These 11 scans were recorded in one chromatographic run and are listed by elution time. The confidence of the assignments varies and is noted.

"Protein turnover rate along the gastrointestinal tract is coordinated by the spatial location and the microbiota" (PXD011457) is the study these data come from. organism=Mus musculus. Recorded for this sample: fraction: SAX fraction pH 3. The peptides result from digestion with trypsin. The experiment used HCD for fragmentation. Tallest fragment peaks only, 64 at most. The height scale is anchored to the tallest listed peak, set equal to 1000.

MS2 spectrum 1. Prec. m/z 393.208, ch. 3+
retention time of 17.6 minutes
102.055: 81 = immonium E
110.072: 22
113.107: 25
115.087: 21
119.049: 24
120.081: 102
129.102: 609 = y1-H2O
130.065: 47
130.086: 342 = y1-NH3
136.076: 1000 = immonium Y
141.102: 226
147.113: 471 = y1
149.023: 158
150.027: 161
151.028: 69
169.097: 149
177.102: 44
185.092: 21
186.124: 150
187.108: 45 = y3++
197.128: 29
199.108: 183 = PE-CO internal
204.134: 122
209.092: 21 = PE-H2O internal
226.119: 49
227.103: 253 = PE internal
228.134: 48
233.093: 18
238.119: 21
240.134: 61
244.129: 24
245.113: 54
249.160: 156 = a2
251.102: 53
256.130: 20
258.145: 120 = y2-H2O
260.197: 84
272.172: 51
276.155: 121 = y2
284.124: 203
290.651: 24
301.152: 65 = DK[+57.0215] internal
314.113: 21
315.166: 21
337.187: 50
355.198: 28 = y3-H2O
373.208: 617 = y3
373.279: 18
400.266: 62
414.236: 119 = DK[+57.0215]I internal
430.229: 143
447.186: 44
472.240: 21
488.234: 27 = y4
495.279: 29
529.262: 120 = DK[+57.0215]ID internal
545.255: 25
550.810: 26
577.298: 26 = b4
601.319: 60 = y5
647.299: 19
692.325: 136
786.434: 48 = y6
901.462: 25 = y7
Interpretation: LYDK[+57.0215]IDPEK
Reliability: 0.50
Also possible: [+57.0215]-LYDKIDPEK (0.20)
Localization is not certain.

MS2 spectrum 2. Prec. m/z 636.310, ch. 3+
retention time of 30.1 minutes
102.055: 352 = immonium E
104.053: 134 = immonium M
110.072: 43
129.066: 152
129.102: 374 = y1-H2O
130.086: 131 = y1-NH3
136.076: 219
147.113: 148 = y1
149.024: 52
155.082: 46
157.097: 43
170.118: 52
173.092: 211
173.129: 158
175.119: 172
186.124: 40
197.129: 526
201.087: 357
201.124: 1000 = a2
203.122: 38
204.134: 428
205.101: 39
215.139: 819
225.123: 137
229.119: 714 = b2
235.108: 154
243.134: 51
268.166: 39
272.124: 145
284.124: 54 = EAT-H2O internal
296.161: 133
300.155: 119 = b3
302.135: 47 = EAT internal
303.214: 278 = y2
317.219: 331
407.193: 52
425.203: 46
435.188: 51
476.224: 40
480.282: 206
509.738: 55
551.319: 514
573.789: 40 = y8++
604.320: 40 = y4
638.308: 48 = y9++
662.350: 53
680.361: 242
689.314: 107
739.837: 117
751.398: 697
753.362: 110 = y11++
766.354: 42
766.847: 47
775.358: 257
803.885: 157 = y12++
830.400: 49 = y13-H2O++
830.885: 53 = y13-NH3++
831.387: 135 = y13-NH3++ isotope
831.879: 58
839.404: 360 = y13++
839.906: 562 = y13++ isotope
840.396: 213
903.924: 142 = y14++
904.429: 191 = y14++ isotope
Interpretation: VEATMVEQREEWDRK with an M+1 precursor
Reliability: 0.99
Also possible: nothing close

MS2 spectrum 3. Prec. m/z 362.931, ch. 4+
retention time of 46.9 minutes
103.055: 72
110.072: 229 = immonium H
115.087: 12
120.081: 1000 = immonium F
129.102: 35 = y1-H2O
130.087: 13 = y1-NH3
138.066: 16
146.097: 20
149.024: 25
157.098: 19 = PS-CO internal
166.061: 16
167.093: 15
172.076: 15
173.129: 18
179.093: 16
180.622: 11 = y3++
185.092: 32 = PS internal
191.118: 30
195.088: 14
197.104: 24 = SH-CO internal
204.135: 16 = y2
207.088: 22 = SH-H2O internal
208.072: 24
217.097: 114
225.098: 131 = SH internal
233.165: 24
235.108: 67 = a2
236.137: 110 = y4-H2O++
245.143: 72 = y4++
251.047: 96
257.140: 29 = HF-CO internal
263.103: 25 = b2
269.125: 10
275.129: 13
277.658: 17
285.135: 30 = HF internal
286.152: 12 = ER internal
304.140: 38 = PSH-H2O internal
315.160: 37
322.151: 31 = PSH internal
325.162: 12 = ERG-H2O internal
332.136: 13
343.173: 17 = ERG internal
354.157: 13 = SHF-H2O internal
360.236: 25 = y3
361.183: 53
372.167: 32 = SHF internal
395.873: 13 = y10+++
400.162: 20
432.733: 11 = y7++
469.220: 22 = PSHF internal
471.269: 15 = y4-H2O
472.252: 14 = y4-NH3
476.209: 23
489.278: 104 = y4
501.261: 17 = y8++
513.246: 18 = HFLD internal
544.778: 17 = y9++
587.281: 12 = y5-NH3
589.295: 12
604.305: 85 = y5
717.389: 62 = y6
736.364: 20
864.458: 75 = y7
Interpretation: FDPSHFLDERGK with an M+1 precursor
Reliability: 0.99
Also possible: nothing close

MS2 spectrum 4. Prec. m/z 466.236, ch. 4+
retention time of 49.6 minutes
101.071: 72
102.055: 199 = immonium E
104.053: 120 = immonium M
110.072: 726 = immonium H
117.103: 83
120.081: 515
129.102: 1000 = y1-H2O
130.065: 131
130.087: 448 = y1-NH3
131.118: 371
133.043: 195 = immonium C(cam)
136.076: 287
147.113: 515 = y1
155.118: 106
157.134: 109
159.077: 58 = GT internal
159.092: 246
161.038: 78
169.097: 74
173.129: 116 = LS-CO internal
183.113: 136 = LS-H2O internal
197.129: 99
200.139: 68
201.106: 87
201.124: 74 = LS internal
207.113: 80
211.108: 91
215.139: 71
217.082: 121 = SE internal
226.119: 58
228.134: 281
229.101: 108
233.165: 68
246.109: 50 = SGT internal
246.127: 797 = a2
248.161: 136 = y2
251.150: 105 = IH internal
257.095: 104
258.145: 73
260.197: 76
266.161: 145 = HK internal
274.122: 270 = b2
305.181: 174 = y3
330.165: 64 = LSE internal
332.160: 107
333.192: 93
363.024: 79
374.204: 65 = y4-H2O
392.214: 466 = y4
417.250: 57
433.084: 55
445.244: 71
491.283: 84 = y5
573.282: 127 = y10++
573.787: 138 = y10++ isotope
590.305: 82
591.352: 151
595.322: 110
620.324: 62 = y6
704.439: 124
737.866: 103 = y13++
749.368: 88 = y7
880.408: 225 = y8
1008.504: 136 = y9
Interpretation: LC[+57.0215]LSEIHKMEEVSGTK with an M+1 precursor
Reliability: 0.99
Also possible: nothing close

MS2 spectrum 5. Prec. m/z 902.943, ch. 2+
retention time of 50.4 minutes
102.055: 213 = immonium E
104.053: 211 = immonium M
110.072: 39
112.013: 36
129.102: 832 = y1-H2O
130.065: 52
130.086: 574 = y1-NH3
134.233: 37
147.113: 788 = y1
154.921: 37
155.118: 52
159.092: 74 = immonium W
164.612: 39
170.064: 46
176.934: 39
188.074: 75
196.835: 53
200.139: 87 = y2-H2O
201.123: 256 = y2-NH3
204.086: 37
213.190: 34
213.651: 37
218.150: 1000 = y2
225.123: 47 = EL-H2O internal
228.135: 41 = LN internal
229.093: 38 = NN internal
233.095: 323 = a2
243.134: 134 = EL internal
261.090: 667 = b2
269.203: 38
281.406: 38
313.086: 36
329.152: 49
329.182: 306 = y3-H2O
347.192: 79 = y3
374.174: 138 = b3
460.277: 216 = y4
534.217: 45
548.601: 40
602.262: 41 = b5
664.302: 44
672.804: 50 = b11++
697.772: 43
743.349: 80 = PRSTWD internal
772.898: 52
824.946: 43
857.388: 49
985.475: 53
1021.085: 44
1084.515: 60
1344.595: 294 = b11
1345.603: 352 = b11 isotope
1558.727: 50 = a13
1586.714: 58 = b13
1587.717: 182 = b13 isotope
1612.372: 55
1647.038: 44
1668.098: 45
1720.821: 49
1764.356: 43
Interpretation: MELNNPRSTWDLEAK with an M+1 precursor
Reliability: 0.99
Also possible: nothing close

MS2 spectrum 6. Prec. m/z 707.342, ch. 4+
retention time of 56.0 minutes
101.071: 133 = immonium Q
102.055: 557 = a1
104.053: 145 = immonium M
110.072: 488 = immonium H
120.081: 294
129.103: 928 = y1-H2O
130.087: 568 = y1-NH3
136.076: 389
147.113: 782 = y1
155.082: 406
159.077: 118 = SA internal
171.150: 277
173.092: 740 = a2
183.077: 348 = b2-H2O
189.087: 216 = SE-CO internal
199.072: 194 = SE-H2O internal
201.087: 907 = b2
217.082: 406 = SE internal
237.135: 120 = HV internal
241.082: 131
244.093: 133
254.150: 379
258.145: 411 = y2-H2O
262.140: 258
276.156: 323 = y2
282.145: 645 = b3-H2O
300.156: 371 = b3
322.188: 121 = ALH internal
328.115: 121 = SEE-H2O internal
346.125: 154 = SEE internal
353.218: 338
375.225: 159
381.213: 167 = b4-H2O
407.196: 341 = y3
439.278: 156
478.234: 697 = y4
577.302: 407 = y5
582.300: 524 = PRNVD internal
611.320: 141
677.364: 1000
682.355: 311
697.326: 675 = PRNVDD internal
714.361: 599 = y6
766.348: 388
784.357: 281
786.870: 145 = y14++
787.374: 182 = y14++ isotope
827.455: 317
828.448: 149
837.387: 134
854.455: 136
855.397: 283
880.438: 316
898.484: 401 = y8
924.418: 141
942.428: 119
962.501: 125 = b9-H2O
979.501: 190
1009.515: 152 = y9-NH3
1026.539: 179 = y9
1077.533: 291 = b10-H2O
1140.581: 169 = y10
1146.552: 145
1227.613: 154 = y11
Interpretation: EAVVPRNVDDSASEESNQALHVAMEK with an M+1 precursor
Reliability: 0.99
Also possible: nothing close

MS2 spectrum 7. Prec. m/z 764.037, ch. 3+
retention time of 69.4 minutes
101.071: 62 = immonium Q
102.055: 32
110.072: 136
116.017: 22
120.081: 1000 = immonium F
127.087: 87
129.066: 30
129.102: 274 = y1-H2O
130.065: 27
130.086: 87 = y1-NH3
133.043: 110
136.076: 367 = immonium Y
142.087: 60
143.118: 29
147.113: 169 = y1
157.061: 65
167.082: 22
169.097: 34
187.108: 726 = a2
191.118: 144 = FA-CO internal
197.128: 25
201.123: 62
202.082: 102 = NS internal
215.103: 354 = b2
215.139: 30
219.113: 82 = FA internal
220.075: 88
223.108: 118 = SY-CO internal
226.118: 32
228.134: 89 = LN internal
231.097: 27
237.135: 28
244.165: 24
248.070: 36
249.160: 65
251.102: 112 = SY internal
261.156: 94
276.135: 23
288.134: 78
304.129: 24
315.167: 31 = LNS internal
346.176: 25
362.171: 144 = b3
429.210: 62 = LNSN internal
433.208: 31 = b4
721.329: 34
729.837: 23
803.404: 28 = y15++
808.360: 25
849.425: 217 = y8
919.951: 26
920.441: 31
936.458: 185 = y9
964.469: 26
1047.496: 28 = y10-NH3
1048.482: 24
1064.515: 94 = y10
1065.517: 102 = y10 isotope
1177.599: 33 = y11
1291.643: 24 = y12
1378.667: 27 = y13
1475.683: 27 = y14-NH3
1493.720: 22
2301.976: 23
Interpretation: DVFASYLNSNIQSPSMRSSGK with an M+2 precursor
Reliability: 0.85
Also possible: DVFASYLN[+0.9840]SNIQSPSMRSSGK with an M+1 precursor (0.10)
A deamidated peptide is hard to tell from a heavier isotope of the unmodified one.

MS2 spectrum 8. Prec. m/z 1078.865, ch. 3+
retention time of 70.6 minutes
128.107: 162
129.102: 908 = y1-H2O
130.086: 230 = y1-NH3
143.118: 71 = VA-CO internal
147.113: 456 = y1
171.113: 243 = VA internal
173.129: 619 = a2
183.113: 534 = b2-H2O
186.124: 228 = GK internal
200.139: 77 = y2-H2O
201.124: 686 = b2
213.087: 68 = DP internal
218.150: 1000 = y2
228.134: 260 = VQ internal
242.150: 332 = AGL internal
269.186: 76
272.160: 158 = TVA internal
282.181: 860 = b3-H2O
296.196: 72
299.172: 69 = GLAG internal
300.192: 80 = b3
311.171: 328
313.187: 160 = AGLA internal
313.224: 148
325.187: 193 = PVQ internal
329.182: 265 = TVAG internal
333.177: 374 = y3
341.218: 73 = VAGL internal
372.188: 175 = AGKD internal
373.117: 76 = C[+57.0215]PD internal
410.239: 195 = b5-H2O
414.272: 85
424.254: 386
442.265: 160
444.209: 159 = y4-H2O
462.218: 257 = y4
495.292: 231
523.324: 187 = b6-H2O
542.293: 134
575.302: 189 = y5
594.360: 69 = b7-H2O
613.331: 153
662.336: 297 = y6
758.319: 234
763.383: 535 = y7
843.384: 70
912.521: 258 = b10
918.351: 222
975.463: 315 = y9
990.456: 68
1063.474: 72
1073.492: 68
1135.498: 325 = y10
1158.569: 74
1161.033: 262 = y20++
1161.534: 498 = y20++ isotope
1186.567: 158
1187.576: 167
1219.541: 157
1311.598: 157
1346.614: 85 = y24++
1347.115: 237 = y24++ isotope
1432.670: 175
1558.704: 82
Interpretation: VTVAGLAGKDPVQC[+57.0215]SRDVMIC[+57.0215]PDTSLEDAK with an M+2 precursor
Reliability: 0.50
Also possible: VTVAGLAGKDPVQ[+0.9840]C[+57.0215]SRDVMIC[+57.0215]PDTSLEDAK with an M+1 precursor (0.40)
A deamidated peptide is hard to tell from a heavier isotope of the unmodified one.

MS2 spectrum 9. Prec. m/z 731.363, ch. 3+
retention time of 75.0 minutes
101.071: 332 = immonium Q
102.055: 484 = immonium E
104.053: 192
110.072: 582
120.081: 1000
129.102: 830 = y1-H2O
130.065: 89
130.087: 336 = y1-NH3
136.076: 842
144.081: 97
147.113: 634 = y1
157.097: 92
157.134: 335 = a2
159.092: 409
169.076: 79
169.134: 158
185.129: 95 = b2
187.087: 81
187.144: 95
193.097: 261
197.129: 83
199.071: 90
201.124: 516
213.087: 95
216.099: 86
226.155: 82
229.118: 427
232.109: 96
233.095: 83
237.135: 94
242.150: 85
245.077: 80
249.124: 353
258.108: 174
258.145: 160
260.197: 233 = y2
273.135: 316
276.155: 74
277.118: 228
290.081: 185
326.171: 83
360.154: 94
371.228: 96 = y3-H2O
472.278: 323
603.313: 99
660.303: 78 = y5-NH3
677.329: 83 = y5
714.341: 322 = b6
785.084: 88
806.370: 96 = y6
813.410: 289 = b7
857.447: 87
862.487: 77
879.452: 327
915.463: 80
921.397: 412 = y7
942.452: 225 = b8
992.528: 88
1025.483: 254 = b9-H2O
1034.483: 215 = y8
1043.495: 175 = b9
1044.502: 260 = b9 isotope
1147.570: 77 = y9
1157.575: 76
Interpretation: ALERDEVETLIDEQC[+57.0215]ELK with an M+2 precursor
Reliability: 0.99
Also possible: nothing close

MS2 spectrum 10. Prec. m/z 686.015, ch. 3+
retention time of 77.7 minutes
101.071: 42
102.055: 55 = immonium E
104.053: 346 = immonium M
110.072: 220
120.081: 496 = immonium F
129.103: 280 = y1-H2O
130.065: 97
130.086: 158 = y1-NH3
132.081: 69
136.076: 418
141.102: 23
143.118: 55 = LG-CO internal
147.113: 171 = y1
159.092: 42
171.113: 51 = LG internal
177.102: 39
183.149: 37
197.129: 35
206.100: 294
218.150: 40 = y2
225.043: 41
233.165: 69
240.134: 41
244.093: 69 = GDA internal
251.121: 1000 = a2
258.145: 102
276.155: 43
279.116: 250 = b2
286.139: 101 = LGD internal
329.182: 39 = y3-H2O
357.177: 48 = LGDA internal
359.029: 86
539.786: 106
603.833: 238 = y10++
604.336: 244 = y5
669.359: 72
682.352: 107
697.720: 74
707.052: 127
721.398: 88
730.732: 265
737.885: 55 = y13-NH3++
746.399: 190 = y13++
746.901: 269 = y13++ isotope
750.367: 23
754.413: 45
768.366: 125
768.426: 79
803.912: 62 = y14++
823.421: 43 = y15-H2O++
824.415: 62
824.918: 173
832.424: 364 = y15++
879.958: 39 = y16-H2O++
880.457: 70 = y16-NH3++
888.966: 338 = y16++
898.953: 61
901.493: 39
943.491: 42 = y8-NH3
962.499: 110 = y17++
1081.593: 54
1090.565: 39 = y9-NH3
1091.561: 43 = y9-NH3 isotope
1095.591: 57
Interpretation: MFLGDAVDVFEARRTEAK with an M+1 precursor
Reliability: 0.99
Also possible: nothing close

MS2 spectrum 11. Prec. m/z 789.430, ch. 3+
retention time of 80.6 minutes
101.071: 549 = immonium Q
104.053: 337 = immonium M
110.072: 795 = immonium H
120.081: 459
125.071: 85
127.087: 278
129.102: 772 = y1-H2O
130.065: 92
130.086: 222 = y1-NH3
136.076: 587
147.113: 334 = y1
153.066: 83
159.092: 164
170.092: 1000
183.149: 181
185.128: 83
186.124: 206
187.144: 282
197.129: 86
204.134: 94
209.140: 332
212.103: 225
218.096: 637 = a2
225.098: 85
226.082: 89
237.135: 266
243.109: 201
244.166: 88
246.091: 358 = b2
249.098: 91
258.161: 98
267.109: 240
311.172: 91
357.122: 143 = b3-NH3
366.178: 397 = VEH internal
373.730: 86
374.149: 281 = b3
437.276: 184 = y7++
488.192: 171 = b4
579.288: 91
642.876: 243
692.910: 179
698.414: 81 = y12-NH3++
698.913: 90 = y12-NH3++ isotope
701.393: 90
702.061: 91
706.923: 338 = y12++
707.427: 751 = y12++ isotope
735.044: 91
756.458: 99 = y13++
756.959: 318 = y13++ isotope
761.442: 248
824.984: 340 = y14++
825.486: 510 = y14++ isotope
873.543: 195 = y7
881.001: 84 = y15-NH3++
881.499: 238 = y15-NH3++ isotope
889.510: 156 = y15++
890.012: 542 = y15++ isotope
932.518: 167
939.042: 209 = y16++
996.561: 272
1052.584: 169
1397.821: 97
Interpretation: NMQNVEHVPLTLDRAMRLVK with an M+2 precursor
Reliability: 0.90
Also possible: nothing close